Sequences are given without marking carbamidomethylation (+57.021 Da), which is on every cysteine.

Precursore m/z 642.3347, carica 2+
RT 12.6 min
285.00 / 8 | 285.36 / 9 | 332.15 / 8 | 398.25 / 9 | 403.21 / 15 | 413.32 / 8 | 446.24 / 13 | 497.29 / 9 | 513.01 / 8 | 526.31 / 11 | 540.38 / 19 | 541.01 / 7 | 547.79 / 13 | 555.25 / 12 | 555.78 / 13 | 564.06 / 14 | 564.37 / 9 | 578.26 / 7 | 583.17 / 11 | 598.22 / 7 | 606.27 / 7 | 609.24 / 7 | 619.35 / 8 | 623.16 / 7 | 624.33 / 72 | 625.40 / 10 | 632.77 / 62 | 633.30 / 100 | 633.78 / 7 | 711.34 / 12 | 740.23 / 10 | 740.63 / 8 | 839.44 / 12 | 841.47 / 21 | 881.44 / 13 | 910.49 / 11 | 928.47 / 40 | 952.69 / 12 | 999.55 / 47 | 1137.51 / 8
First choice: GVQASTTVHAGQK
How sure: 0.99
PTMs: none; Elemental formula: C53H90N18O19; Monoisotopic mass: 1282.6630 Da; Precursor error: -6.3 ppm; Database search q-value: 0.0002
Peak identities:
332.15 y3
403.21 y4
540.38 y5
841.47 y8
928.47 y9
999.55 y10
564.37 y11(2+)
285.36 b3
881.44 b9
1137.51 b12
910.49 y9-H2O
526.31 b6-H2O
633.30 precursor-H2O(2+)

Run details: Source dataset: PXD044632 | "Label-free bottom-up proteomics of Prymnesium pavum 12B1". Taxonomy: Prymnesium parvum. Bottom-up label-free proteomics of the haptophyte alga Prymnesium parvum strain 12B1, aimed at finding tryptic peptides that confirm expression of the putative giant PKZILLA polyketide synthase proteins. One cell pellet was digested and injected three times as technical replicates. Experimental condition: strain: 12B1; material: lyophilized cell pellet; extract: tryptic peptides (urea/SDS lysate). The digest was prepared with trypsin. The mass spectrometer used was Orbitrap Fusion, with CID as the fragmentation method. Fragment tolerance: 0.5 m/z.